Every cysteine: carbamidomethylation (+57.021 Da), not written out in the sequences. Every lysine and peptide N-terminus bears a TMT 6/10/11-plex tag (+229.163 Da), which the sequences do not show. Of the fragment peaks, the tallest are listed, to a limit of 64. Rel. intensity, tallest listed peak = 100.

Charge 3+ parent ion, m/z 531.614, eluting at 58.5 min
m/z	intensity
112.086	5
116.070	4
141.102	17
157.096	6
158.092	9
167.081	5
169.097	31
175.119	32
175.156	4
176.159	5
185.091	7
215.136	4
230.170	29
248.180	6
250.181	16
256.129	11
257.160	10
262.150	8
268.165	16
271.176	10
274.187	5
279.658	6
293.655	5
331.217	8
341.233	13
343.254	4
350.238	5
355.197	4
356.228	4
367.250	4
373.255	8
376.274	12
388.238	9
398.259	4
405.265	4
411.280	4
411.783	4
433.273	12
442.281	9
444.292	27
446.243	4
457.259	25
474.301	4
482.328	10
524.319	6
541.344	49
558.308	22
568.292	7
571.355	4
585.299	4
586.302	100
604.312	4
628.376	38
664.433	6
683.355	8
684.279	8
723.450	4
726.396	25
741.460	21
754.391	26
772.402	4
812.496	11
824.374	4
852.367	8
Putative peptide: TGS[Phospho]EPALSPAVVR
Conf.: very strong, 99%
Runners-up: none
Matched intensity: 71%
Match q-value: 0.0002
Taxon: Homo sapiens
Order not shown by the fragments: S3-E4
Explained peaks: [(112.086, "imm(R-NH3)"), (141.102, "internal PA-CO"), (157.096, "internal SP-CO"), (158.092, "y1-NH3"), (167.081, "internal SP-H2O"), (169.097, "internal PA"), (175.119, "y1"), (185.091, "internal SP"), (230.170, "intact tag"), (256.129, "internal SPA"), (257.160, "y2-NH3"), (268.165, "internal PAV"), (271.176, "y5++"), (274.187, "y2"), (331.217, "b1"), (355.197, "internal SPAV"), (356.228, "y3-NH3"), (373.255, "y3"), (388.238, "b2"), (444.292, "y4"), (457.259, "b3-H3PO4"), (524.319, "y5-NH3"), (541.344, "y5"), (586.302, "b4-H3PO4"), (628.376, "y6"), (683.355, "b5-H3PO4"), (684.279, "b4"), (723.450, "y7-H2O"), (741.460, "y7"), (754.391, "b6-H3PO4"), (812.496, "y8"), (824.374, "a6"), (852.367, "b6")]

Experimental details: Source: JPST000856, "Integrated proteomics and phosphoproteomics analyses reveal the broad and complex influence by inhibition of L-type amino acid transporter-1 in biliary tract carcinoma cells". The sample was obtained from Homo sapiens. Sample conditions: strain: KKU-213; material: biliary tract cancer cells; extract: IMAC phosphopeptide enrichment. The protein sample was treated with trypsin for digestion. Instrument: Q Exactive.